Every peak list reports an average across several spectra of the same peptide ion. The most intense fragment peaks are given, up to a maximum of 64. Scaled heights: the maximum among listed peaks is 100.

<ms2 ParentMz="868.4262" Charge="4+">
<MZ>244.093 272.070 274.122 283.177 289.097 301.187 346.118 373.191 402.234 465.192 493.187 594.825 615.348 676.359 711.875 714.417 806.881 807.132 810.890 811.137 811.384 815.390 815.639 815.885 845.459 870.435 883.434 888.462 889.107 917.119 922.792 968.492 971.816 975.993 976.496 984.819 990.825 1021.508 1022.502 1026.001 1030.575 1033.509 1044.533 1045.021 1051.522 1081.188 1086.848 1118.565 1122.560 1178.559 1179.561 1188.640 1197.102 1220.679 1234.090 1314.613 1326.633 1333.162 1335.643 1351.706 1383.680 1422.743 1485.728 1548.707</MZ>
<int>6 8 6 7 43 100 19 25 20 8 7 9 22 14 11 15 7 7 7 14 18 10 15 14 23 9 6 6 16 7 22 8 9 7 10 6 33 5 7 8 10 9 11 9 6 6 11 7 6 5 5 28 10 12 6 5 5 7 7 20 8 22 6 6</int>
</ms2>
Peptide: VIC(cam)QGFTGSQGTFHSEQAIAYGTKMVGGVTPGKG
Confidence: fairly high
Modifications: carbamidomethylation on C3
Matched intensity: 45%
Organism: Escherichia coli
Order not shown by the fragments: V1-I2, G5-F6, G8-Q10, G11-F13, H14-I19, G22-T23, K24-G27, G28-G34
Peak labels:
  615.348 y7
  1030.575 y11
  1188.640 y13
  594.825 y13²⁺
  1351.706 y14
  676.359 y14²⁺
  1422.743 y15
  711.875 y15²⁺
  1044.533 y21²⁺
  1197.102 y24²⁺
  1333.162 y27²⁺
  889.107 y27³⁺
  922.792 y28³⁺
  1485.728 y30²⁺
  990.825 y30³⁺
  1033.509 y31³⁺
  1086.848 y32³⁺
  815.390 y32⁴⁺
  373.191 b3
  283.177 PGK internal
  346.118 C(cam)QG internal
  493.187 C(cam)QGF internal
  815.639 y32⁴⁺ iso1
  815.885 y32⁴⁺ iso2
  1045.021 y21²⁺ iso1

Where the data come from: This sample is of Escherichia coli origin. Peptide fragmentation: HCD.